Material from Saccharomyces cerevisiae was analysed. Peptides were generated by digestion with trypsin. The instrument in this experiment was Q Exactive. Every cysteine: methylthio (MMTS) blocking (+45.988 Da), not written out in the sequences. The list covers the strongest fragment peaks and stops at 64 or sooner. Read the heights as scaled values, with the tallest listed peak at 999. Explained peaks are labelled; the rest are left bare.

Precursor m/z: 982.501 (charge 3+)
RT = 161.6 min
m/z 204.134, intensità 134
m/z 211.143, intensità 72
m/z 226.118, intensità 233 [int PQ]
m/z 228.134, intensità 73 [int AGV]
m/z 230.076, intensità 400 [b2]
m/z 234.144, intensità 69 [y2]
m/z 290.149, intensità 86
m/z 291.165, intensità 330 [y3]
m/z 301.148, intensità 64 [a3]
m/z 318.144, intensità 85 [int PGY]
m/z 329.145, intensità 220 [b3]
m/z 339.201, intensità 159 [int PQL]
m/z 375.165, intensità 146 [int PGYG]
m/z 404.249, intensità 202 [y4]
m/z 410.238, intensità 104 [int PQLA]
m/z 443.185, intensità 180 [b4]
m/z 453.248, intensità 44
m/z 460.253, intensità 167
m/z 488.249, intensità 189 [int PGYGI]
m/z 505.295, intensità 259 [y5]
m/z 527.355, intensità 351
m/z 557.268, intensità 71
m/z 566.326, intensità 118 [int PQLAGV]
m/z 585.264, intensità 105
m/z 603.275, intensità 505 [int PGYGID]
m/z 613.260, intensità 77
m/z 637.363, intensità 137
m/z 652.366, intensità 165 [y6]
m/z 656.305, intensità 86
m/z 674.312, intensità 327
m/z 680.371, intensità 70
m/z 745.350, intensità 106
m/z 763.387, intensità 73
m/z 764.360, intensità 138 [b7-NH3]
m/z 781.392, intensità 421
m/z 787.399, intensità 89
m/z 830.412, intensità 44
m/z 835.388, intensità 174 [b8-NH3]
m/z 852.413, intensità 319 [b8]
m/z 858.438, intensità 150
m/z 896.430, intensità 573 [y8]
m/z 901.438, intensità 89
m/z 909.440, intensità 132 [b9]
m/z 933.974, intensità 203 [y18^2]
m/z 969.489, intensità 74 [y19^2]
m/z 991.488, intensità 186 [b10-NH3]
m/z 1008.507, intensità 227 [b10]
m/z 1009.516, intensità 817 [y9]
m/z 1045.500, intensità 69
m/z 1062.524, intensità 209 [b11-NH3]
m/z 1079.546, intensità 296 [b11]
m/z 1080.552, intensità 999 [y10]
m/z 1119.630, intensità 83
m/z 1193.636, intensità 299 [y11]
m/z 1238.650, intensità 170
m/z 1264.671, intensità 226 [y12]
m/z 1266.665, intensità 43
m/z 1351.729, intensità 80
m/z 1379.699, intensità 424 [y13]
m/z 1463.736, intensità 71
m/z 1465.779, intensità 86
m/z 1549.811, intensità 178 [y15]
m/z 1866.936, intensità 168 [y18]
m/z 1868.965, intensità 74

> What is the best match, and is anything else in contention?
1. DNVNPQLAGVAPGYGIDALAIDEFTLGSK: very strong

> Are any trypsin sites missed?
No missed cleavages.

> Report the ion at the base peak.
The ion y10 gives the peak at m/z 1080.552; it corresponds to the last 10 residues (AIDEFTLGSK), charge 1+.

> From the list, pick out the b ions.
b2, b3, b4, b8, b9, b10 and b11.